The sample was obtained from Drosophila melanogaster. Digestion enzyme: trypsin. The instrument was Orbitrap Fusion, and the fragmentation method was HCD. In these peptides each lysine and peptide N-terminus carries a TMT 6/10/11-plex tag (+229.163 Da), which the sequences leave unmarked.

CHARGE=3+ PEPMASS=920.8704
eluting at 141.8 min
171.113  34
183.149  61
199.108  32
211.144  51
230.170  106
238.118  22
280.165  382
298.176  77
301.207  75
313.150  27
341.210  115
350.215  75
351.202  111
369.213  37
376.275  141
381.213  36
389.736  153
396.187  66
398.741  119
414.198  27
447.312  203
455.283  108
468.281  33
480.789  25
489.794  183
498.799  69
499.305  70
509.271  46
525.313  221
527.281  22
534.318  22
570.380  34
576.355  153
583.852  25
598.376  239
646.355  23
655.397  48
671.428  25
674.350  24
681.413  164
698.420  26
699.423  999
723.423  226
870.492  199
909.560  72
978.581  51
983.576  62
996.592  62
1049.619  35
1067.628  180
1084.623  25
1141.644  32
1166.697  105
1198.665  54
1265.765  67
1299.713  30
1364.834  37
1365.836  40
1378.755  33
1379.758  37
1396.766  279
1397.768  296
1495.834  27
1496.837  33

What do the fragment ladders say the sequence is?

The precursor has m/z 920.8704 and charge 3+, which gives a neutral mass of 2759.589 Da.

Stepping through the y ions from the C-terminus, beginning from water plus a proton (19.018):
y1 376.275: +357.257 = K(+229.16)
y2 447.312: +71.037 = A
y3 576.355: +129.043 = E
y4 723.423: +147.068 = F
y5 870.492: +147.069 = F
y6 983.576: +113.084 = L/I
y7 1084.623: +101.047 = T
y8 1141.644: +57.021 = G
y9 1198.665: +57.021 = G
y10 1299.713: +101.048 = T
y11 1396.766: +97.053 = P
y12 1495.834: +99.068 = V
Last y ion to whole peptide (MH+): 1264.76 = unidentified residues

From the N-terminus, the b series, with one proton (1.007) as its origin:
b1 301.207: +300.200 = A with the terminal +229.16
b3 499.305: +198.098 = a gap that may be P + T (this step gives no order)
b4 598.376: +99.071 = V
b5 699.423: +101.047 = T
b7 909.560: +210.137 = a gap that may be L/I + P (this step gives no order)
b8 996.592: +87.032 = S
b9 1067.628: +71.036 = A
b10 1166.697: +99.069 = V
b11 1265.765: +99.068 = V
b12 1364.834: +99.069 = V

The steps fix A{198.098}VT{210.137}SAVVVPTGGTLFFEAK, where a mass stands for residues that they leave open. L is written for L/I.

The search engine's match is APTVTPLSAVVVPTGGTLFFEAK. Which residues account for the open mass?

PT accounts for the 198.098 gap (calc. 198.100).
PL accounts for the 210.137 gap (calc. 210.137).
Calculated mass 2759.588 Da; observed 2759.589 Da.

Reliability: 99%
Peak assignments:
- 171.113: internal AV
- 183.149: internal PL-CO
- 199.108: internal PT
- 211.144: internal PL
- 230.170: intact tag
- 280.165: y3-NH3 2+
- 298.176: internal PTV
- 301.207: b1
- 313.150: internal PTGG
- 369.213: internal PLSA
- 376.275: y1
- 414.198: internal PTGGT
- 447.312: y2
- 468.281: internal PLSAV
- 499.305: b3
- 527.281: internal PTGGTL
- 570.380: a4
- 576.355: y3
- 598.376: b4
- 671.428: a5
- 681.413: b5-H2O
- 699.423: b5
- 723.423: y4
- 870.492: y5
- 909.560: b7
- 978.581: b8-H2O
- 983.576: y6
- 996.592: b8
- 1049.619: b9-H2O
- 1067.628: b9
- 1084.623: y7
- 1141.644: y8
- 1166.697: b10
- 1198.665: y9
- 1265.765: b11
- 1299.713: y10
- 1364.834: b12
- 1365.836: b12 isotope
- 1378.755: y11-H2O
- 1379.758: y11-H2O isotope
- 1396.766: y11
- 1397.768: y11 isotope
- 1495.834: y12
- 1496.837: y12 isotope